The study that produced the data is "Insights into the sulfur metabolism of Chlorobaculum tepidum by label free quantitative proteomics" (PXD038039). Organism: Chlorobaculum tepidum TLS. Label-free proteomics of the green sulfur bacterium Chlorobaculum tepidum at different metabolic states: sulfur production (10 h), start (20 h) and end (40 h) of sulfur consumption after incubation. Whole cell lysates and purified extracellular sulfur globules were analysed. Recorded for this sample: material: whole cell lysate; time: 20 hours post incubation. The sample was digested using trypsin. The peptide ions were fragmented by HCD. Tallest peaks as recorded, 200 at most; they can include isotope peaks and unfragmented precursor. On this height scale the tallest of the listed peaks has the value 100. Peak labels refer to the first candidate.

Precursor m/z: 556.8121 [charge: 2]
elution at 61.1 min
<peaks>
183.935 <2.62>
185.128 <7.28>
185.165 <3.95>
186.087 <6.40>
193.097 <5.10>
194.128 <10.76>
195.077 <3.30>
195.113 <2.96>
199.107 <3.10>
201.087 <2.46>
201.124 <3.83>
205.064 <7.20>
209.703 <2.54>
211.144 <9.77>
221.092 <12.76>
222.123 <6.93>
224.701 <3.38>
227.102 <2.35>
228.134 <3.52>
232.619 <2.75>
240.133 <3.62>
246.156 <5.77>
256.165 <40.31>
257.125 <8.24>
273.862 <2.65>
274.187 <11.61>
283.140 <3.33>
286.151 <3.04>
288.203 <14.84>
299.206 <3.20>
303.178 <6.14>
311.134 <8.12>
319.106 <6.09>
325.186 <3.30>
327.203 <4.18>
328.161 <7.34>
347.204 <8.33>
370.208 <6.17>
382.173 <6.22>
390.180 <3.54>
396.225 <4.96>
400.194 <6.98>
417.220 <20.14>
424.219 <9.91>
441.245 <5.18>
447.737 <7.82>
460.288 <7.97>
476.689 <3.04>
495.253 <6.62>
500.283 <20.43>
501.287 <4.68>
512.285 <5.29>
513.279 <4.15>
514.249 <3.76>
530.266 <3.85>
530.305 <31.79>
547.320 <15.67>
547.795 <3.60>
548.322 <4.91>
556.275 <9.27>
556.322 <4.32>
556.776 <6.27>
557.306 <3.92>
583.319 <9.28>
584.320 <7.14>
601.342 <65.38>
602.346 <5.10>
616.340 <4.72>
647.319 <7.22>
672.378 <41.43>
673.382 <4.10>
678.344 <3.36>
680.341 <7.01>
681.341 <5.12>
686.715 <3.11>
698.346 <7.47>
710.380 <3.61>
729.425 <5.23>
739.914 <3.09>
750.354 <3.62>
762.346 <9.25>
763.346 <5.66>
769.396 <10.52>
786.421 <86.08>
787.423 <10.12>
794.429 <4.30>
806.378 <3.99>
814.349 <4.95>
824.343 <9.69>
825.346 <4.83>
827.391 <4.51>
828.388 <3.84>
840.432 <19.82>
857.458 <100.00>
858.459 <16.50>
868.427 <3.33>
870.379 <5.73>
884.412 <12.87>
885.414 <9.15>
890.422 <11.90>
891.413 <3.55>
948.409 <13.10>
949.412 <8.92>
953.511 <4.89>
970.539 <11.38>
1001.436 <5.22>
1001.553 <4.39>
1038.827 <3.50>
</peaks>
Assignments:
- 303.178: y2
- 417.220: y3
- 530.305: y4
- 601.342: y5
- 672.378: y6
- 786.421: y7
- 857.458: y8
- 970.539: y9
- 256.165: b3
- 327.203: b4
- 441.245: b5
- 512.285: b6
- 583.319: b7
- 286.151: y2-17
- 400.194: y3-17
- 513.279: y4-17
- 769.396: y7-17
- 840.432: y8-17
- 953.511: y9-17
- 424.219: b5-17
- 495.253: b6-17
- 299.206: a4
- 185.128: AI internal
- 186.087: AN internal
- 228.134: LN internal
- 257.125: ANA internal
- 328.161: ANAA internal
- 370.208: AIAN internal
- 584.320: b7+i
- 602.346: y5+i
- 673.382: y6+i
- 787.423: y7+i
- 858.459: y8+i
Best match: AAIANAALNQR
Match probability: 0.99
Calculated mass: 1111.6098 Da
Intensity explained: 56%
Backbone bonds with an ion: 8 of 10
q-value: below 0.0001
Protein match: Magnesium-chelatase 67 kDa subunit (bchD, Q93SW0)
Location: 242-252
Organism: Chlorobaculum tepidum
Neutral mass: 1111.610 Da
Order not shown by the fragments: Q10-R11
Likely co-fragmented peptide: YGEDM[Oxidation]PEVR (2+), giving b2 221.092, y2 274.187, y4 500.283, y5 647.319, y6 762.346, y8 948.409